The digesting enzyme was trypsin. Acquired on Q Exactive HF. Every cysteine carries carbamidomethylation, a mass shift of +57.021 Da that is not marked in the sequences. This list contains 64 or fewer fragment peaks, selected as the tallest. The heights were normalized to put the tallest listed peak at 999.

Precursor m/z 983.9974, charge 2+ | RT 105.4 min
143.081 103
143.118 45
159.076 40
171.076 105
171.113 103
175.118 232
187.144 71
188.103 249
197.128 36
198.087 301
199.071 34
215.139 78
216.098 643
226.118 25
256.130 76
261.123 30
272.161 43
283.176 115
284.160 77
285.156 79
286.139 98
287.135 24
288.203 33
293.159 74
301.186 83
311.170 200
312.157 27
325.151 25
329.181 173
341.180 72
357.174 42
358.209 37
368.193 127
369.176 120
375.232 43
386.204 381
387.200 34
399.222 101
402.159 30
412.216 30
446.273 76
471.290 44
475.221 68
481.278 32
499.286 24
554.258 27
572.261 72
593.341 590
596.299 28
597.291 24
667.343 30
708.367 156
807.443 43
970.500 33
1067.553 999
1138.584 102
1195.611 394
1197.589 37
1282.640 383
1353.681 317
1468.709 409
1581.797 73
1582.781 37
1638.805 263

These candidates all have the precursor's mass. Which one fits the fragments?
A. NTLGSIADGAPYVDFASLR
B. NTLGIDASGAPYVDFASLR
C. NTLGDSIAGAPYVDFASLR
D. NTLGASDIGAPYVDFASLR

Option B, NTLGIDASGAPYVDFASLR.

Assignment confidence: confident, 99%
Peaks accounted for: y9 1067.55 | b2 216.10 | y5 593.34 | y14 1468.71 | y11 1195.61 | y12 1282.64 | b4 386.20 | y13 1353.68 | b2-H2O 198.09 | y16 1638.81 | a2 188.10 | y1 175.12 | b3-H2O 311.17 | b3 329.18 | y6 708.37 | b4-H2O 368.19 | b4-NH3 369.18 | internal LG 171.11 | y10 1138.58 | internal LGID 399.22 | internal GID 286.14 | a3 301.19 | internal TL 215.14 | y4 446.27 | y15 1581.80 | internal TL-CO 187.14 | internal PYVD 475.22 | internal LG-CO 143.12 | a5 471.29 | y7 807.44 | y3 375.23 | internal TLG 272.16 | internal GIDA 357.17 | internal AS 159.08 | y3-NH3 358.21 | internal TL-H2O 197.13 | b2-NH3 199.07 | y2 288.20 | y8 970.50 | b5-H2O 481.28 | internal PY 261.12 | b7-H2O 667.34 | b6-H2O 596.30 | b3-NH3 312.16 | internal GAP 226.12 | b6-NH3 597.29 | internal ASGA 287.14 | b5 499.29